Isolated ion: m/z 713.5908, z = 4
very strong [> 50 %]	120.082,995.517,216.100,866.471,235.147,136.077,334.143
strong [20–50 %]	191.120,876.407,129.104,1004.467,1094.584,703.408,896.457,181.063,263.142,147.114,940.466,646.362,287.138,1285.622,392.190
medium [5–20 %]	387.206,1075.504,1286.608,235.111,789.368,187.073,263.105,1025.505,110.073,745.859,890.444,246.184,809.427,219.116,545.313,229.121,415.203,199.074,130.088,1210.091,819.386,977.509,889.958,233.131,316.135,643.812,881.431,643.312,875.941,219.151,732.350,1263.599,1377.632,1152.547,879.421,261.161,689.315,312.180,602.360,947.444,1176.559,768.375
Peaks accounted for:
  110.073 immonium H
  120.082 immonium F
  129.104 y1-H2O
  130.088 y1-NH3
  136.077 immonium Y
  147.114 y1
  199.074 b2-NH3
  216.100 b2
  246.184 y2
  287.138 b3
  334.143 int. AFD
  545.313 y5
  643.312 y11++
  643.812 y11++ iso1
  646.362 y6
  768.375 y19+++
  809.427 y7
  879.421 y22+++
  881.431 y15-NH3++
  889.958 y15++
  896.457 y8
  940.466 y16++
  1025.505 y9
  1285.622 y11
Sequences that fit:
1. SQAFDFEFTHVEKPYESYTGQNVK (99%)
Mods: none; Precursor mass error: +7.1 ppm; Explained intensity: 43%; Protein match: Vacuolar protein sorting-associated protein 26B (VPS26B, Q4G0F5); Location: 102-125; Species: Homo sapiens; Precursor neutral mass: 2850.334 Da; Residues the ladder does not order: S1-Q2, F4-D5, F6-F8, H10-K13, P14-Y15, G20-N22

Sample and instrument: Material from Homo sapiens was analysed. Fragmentation technique: HCD.